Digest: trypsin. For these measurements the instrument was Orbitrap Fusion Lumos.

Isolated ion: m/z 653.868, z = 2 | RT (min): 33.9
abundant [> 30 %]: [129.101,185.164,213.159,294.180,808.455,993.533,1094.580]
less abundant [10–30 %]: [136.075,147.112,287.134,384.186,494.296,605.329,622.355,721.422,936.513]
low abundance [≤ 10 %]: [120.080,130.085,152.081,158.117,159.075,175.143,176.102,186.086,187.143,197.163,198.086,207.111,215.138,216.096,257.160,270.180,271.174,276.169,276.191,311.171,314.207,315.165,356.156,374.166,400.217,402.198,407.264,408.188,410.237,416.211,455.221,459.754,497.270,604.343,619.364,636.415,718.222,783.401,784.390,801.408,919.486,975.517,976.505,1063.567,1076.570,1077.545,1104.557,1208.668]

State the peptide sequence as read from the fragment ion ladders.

Charge 2+ and m/z 653.868 put the neutral mass of the precursor at 1305.721 Da.

y ions read from the C-terminal end; the starting point is water plus a proton (19.018):
y1 147.112: +128.094 = K
y2 294.180: +147.068 = F
y3 407.264: +113.084 = L/I
y4 494.296: +87.032 = S
y5 622.355: +128.059 = Q
y6 721.422: +99.067 = V
y7 808.455: +87.033 = S
y8 936.513: +128.058 = Q
y9 993.533: +57.020 = G
y10 1094.580: +101.047 = T
From the final y ion to the whole peptide (MH+): 212.15 = a gap consistent with L/I + V

In the b series, reading runs from the N-terminus and begins at a proton (1.007):
b2 213.159: +212.152 = a gap consistent with L/I + V
b3 314.207: +101.048 = T

The steps fix <212.152>TGQSVQSLFK, where a mass stands for residues that they leave open. Each L may be isoleucine.

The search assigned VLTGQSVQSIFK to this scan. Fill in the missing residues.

212.152 Da is VL, whose residues add up to 212.152.
Total: 1305.729 Da calculated, 1305.721 Da from the precursor.

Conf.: 99%
What each peak is:
120.080,imm F
129.101,y1-H2O
130.085,y1-NH3
147.112,y1
159.075,int(TG)
185.164,a2
186.086,int(GQ)
187.143,int(LT-CO)
198.086,int(QS-H2O)
213.159,b2
215.138,int(LT)
216.096,int(QS)
276.169,y2-H2O
287.134,int(TGQ)
294.180,y2
314.207,b3
315.165,int(QSV)
374.166,int(TGQS)
400.217,int(LTGQ)
402.198,int(SVQS)
407.264,y3
459.754,y8-H2O²⁺
494.296,y4
497.270,y9²⁺
605.329,y5-NH3
622.355,y5
721.422,y6
808.455,y7
919.486,y8-NH3
936.513,y8
975.517,y9-H2O
976.505,y9-NH3
993.533,y9
1076.570,y10-H2O
1077.545,y10-NH3
1094.580,y10